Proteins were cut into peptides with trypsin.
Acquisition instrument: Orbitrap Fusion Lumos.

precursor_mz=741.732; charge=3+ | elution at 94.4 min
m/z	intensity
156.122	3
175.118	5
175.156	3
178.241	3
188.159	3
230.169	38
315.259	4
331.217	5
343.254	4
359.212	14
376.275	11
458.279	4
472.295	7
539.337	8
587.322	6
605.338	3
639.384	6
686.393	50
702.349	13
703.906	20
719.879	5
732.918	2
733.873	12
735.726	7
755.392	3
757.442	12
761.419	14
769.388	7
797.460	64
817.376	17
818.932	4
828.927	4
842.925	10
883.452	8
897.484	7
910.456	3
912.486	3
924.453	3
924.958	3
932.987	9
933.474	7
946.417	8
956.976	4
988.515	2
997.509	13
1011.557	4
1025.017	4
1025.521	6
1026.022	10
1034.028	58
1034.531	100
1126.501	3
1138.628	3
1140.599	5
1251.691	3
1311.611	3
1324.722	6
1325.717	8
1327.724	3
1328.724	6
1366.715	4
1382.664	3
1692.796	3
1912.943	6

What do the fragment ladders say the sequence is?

Precursor: m/z 741.732; charge: 3+; neutral mass: 2222.174 Da.

y ladder (C-terminus first), start = water + proton (19.018):
y1 376.275: +357.257 = K(+229.16)
y2 539.337: +163.062 = Y
y4 757.442: +218.105 = possibly A + F
From the last y ion to the whole peptide (MH+): 1465.74 = unidentified residues

Stepping through the b ions from the N-terminus, beginning from a proton (1.007):
b1 359.212: +358.205 = E with the terminal +229.16
b2 458.279: +99.067 = V
b3 587.322: +129.043 = E
b4 702.349: +115.027 = D
b5 817.376: +115.027 = D
b6 946.417: +129.041 = E

Between the cleavages of b 946.417 and y 757.442, by the precursor mass: 520.33 = possibly K(+229.16) + Y

Putting the steps together: (tmt)-EVEDDE<gap 520.33><gap 218.105>YK(tmt). This is not a full sequence.

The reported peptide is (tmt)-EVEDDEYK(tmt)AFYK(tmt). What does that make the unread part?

520.33 = YK(tmt) (calculated 520.321)
218.105 = AF (calculated 218.106)
Calculated mass 2222.172 Da; observed 2222.174 Da.

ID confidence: almost certain, 99%
Identified fragments: intact tag (230.169), y7²⁺ (703.906), b5 (817.376), b1 (359.212), y8²⁺ (761.419), b4 (702.349), b8²⁺ (733.873), y4 (757.442), y1 (376.275), b10²⁺ (842.925), y11²⁺ (932.987), b6 (946.417), y2 (539.337), y10²⁺ (883.452), b9²⁺ (769.388), precursor-H2O³⁺ (735.726), y6²⁺ (639.384), b3 (587.322), a1 (331.217), y9²⁺ (818.932), b2 (458.279), b11²⁺+i (924.958), b11²⁺ (924.453)